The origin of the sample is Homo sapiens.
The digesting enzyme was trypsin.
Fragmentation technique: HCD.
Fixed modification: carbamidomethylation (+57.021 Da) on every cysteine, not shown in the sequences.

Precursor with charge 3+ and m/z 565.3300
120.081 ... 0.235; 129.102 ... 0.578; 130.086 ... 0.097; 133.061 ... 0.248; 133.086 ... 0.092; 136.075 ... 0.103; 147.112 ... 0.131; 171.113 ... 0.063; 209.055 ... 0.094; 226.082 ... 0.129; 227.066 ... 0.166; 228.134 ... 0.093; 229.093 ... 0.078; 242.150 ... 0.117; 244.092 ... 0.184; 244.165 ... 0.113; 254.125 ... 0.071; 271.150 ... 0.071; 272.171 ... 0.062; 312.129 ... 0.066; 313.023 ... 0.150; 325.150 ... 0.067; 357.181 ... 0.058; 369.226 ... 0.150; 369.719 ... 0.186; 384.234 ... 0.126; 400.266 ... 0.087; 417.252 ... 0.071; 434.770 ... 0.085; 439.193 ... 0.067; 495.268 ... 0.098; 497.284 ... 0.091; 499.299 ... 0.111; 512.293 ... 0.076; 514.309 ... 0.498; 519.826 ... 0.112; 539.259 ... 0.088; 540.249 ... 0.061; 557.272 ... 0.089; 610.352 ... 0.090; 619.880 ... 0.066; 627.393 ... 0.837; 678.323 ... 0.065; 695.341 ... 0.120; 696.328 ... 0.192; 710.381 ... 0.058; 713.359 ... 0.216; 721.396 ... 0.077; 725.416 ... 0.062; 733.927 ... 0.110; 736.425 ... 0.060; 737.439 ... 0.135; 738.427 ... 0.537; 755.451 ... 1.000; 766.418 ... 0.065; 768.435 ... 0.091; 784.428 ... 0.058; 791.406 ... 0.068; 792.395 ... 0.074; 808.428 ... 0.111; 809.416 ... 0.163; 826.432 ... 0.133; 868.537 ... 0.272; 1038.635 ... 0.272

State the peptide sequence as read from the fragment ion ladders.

The precursor ion at m/z 565.3300 carries charge 3+, so its neutral mass is 1692.968 Da.

y ladder as read from the C-terminus, with water plus a proton (19.018) as the base:
y1 147.112: +128.094 = K
y2 244.165: +97.053 = P
y3 400.266: +156.101 = R
y4 514.309: +114.043 = N
y5 627.393: +113.084 = L/I
y6 755.451: +128.058 = Q
y7 868.537: +113.086 = L/I
y9 1038.635: +170.098 = tentatively A + V, or G + L/I, order unknown
Step from the final y ion to the whole peptide (MH+): 655.34 = a stretch that the mass alone does not identify

b ladder, read from the N-terminal end, beginning with a proton (1.007):
b2 228.134: +227.127 = tentatively A + R, or L/I + N, or Q + V, order unknown
b(n) 557.272: +329.138 = a stretch that the mass alone does not identify
b(n) 713.359: +156.087 = tentatively R, or G + V, order unknown
b(n) 826.432: +113.073 = L/I

b 557.272 plus y 1038.635 differs from the neutral mass plus two protons by 99.08 = V
b 713.359 plus y 1038.635 differs from the neutral mass plus two protons by 57.01 = G

These singly charged ions give only part of the sequence: (227.127 Da)(329.138 Da)VGLLQLNRPK. L = Leu or Ile.

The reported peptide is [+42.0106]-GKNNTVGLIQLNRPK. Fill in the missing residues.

The gap of 227.127 is [+42.0106]-GK, calculated 227.127.
The gap of 329.138 is NNT, calculated 329.134.
The peptide's calculated mass is 1692.964 Da.

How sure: 0.99
Assignments:
m/z 129.102: y1-H2O
m/z 130.086: y1-NH3
m/z 147.112: y1
m/z 171.113: internal GL
m/z 228.134: b2
m/z 229.093: internal NN
m/z 242.150: internal IQ
m/z 244.165: y2
m/z 271.150: internal NR
m/z 325.150: b3-NH3
m/z 357.181: b7++
m/z 369.719: y6-NH3++
m/z 384.234: internal LNR
m/z 400.266: y3
m/z 434.770: y7++
m/z 439.193: b4-NH3
m/z 497.284: y4-NH3
m/z 512.293: internal QLNR
m/z 514.309: y4
m/z 519.826: y9++
m/z 539.259: b5-H2O
m/z 540.249: b5-NH3
m/z 557.272: b5
m/z 619.880: y11++
m/z 627.393: y5
m/z 695.341: b7-H2O
m/z 696.328: b7-NH3
m/z 713.359: b7
m/z 725.416: y13-NH3++
m/z 733.927: y13++
m/z 738.427: y6-NH3
m/z 755.451: y6
m/z 808.428: b8-H2O
m/z 809.416: b8-NH3
m/z 826.432: b8
m/z 868.537: y7
m/z 1038.635: y9